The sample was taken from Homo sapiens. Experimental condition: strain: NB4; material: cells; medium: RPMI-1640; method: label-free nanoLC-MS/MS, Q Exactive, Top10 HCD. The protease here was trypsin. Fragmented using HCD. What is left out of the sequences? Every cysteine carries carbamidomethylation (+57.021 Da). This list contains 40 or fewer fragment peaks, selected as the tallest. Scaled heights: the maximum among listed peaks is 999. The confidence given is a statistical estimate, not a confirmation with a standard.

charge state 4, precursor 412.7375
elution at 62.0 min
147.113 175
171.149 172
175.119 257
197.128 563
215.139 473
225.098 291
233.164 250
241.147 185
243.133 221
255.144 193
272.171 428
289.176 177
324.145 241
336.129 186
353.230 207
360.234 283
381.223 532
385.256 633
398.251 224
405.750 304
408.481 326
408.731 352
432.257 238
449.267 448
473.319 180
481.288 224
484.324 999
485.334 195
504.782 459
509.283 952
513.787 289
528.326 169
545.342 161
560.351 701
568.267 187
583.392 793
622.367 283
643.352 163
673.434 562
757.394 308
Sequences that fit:
  [Gln->pyro-Glu]-QIRQLESHLSLGRK - 99%
Mods: cyclisation to pyroglutamate on the N-terminus | Monoisotopic mass: 1646.9216 Da | Intensity explained: 59% | Protein: Peroxisomal membrane protein 11B (PEX11B, O96011) | Position in protein: 44-57
Peak identities: b(4) (509.283), y(5) (560.351), a(2) (197.128), y(6) (673.434), b(3) (381.223), int(LE-CO) (215.139), y(9)-H2O^2 (504.782), y(8)^2 (449.267), p-NH3^4 M+1 (408.731), p-NH3^4 (408.481), y(7)^2 (405.750), int(SH) (225.098), y(9)^2 (513.787), y(3) (360.234), b(5) (622.367), a(4) (481.288), int(IRQ) (398.251), int(LE) (243.133), a(3) (353.230), b(4)^2 (255.144), y(4) (473.319), y(1) (147.113)